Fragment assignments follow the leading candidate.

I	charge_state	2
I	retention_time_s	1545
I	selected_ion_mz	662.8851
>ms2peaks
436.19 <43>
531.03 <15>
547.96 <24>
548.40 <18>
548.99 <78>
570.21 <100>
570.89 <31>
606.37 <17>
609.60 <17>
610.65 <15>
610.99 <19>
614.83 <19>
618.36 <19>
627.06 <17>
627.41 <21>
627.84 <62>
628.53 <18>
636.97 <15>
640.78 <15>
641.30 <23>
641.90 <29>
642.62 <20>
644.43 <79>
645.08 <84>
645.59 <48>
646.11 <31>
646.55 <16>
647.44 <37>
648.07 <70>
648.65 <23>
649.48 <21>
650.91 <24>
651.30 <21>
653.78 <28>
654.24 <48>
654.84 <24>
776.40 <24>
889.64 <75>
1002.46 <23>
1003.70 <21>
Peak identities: 570.21 y11^2, 889.64 y9, 654.24 precursor-H2O^2, 436.19 b4, 776.40 y8, 1002.46 y10, 606.37 y6
Peptide candidates: {"GKHIIVATGSDVK": "99%"}
Modifications: none
Elemental formula: C58H101N17O18
Calculated monoisotopic mass: 1323.7510 Da
Bonds covered: 5 of 12
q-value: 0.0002
Precursor neutral mass: 1323.756 Da
Order not shown by the fragments: G1-K2, V6-A7, T8-K13

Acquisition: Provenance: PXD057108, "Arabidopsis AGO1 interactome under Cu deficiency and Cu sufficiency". Sampled organism(s): Arabidopsis thaliana. Recorded for this sample: strain: Col-0; material: seedlings; time: 12 days growth; extract: Strep-Tactin affinity purification of TST-AGO1 complexes. The peptides come from proteins digested with trypsin. The spectra come from Orbitrap Fusion, and fragmentation was by CID. Fragment tolerance: 0.5 m/z.